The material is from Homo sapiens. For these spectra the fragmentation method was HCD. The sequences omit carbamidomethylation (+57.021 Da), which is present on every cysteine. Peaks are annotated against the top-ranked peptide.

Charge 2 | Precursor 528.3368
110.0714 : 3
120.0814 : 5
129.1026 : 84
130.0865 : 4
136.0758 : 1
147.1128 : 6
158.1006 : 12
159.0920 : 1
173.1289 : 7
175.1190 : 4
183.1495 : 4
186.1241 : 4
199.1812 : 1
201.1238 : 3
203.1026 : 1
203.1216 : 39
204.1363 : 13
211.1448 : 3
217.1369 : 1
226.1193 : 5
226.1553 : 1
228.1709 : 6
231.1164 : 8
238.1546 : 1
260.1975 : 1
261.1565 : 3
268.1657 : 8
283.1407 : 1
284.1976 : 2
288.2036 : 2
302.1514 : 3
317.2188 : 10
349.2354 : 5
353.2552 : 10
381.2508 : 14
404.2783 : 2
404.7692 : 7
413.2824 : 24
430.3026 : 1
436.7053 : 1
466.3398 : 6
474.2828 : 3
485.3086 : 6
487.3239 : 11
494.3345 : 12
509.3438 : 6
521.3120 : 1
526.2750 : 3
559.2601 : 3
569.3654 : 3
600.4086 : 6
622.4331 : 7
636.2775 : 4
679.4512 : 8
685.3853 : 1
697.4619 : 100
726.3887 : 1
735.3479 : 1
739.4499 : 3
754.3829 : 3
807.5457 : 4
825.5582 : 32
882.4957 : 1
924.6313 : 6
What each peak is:
129.1026 → y1-18
130.0865 → y1-17
147.1128 → y1
183.1495 → PL-28 internal
186.1241 → y2-18
203.1216 → a2
204.1363 → y2
211.1448 → PL internal
226.1553 → KP internal
228.1709 → VK internal
231.1164 → b2
268.1657 → PLG internal
284.1976 → LGL internal
317.2188 → y3
349.2354 → y7^2+
381.2508 → PLGL internal
404.7692 → y8-17^2+
413.2824 → y8^2+
430.3026 → y4
487.3239 → y5
494.3345 → PLGLL internal
600.4086 → y6
697.4619 → y7
739.4499 → b7
825.5582 → y8
924.6313 → y9
Peptide call: MVKPLGLLGK, 0.99
Molecular formula: C49H90N12O11S
Theoretical neutral mass: 1054.6573 Da
Precursor error: +1.7 ppm
Protein: Retinoic acid early transcript 1E (RAET1E, Q8TD07)
Residues: 70-79
Residues the ladder does not order: none